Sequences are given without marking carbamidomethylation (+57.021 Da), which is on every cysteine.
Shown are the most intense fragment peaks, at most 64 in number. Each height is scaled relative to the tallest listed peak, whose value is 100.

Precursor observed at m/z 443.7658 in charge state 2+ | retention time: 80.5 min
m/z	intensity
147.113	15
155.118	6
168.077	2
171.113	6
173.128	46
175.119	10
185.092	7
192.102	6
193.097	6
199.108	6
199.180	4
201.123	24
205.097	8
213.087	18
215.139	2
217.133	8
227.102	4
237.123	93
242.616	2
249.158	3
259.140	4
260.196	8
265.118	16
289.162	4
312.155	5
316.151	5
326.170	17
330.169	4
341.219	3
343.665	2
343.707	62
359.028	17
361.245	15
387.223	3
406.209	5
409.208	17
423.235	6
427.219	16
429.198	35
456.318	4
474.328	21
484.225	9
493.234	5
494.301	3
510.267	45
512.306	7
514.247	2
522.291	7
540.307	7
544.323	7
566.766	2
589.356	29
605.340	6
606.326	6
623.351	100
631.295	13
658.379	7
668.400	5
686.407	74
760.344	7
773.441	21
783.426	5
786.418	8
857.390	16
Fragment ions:
  147.11 y1
  260.20 y2
  361.25 y3
  474.33 y4
  589.36 y5
  686.41 y6
  343.71 y6²⁺
  773.44 y7
  387.22 y7²⁺
  201.12 b2
  456.32 y4-H2O
  668.40 y6-H2O
  173.13 a2
  326.17 int(PDL)
  427.22 int(PDLT)
Rank 1: LSPDLTLK
Probability: 99%
Alternatives: n/a
Elemental formula: C40H71N9O13
Calculated mass: 885.5171 Da
Intensity explained: 39%
Source protein: Delta-aminolevulinic acid dehydratase (B9G79_02255, A0A1Z3N4R8)
Protein's organism: Bdellovibrio bacteriovorus

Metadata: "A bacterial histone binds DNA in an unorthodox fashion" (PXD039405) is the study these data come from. Sample details: organism: Bdellovibrio bacteriovorus; material: cells; extract: whole cell extract; method: Q Exactive, HCD, 120 min gradient. The proteins had been digested by trypsin. The technique used to fragment the peptides was HCD.